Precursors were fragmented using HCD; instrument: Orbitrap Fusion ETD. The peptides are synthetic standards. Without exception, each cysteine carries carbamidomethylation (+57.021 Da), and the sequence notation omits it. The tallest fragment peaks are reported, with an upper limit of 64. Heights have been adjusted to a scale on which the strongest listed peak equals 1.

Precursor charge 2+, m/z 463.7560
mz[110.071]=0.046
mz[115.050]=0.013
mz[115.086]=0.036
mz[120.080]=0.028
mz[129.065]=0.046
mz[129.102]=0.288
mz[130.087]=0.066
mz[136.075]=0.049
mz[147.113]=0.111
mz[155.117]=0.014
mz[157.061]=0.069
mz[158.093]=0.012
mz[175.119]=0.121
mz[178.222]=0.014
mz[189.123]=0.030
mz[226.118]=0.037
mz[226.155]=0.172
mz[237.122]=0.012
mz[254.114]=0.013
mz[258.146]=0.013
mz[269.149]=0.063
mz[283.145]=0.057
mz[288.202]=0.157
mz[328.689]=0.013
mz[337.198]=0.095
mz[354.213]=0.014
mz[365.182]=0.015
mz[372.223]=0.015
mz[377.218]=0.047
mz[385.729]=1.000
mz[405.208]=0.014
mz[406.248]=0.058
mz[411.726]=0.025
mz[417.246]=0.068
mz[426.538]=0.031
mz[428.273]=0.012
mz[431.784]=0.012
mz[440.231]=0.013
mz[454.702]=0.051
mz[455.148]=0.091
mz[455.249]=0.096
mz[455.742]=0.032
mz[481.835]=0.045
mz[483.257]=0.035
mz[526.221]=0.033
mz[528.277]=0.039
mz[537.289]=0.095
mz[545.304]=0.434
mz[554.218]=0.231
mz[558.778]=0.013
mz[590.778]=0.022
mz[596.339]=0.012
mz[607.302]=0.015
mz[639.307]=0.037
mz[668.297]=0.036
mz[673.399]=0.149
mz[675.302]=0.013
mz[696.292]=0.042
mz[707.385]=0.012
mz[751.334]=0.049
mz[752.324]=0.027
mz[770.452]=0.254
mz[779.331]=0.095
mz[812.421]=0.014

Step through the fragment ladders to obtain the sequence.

At charge 2+, a precursor m/z of 463.7560 gives a neutral mass of 925.497 Da.

From the C-terminus, the y series, with water plus one proton (19.018) as its origin:
y1 175.119: +156.101 = R
y2 288.202: +113.083 = L/I
y3 417.246: +129.044 = E
y4 545.304: +128.058 = Q
y5 673.399: +128.095 = K
y6 770.452: +97.053 = P
Subtracting the last y ion from MH+: 156.05 = N with the terminal +42.01

Here is the b series, read from the N-terminus and starting from a proton (1.007):
b1 157.061: +156.054 = N with the terminal +42.01
b2 254.114: +97.053 = P
b 639.307: +385.193 = an open gap
Last b ion to whole peptide (MH+, less water): 269.19 = a mass that would fit L/I + R

Peptide matched to the spectrum: (ac)-NPKQELR, computed mass 925.498 Da. Telling L from I takes more than these masses.

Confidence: 0.90
Peak annotations: 129.065: a1; 157.061: b1; 158.093: y1-17; 175.119: y1; 226.118: a2; 226.155: int(PK); 254.114: b2; 288.202: y2; 328.689: y5-17^2; 354.213: a3; 365.182: b3-17; 377.218: y6-17^2; 385.729: y6^2; 417.246: y3; 483.257: int(PKQE); 528.277: y4-17; 545.304: y4; 596.339: int(PKQEL); 639.307: b5; 673.399: y5; 770.452: y6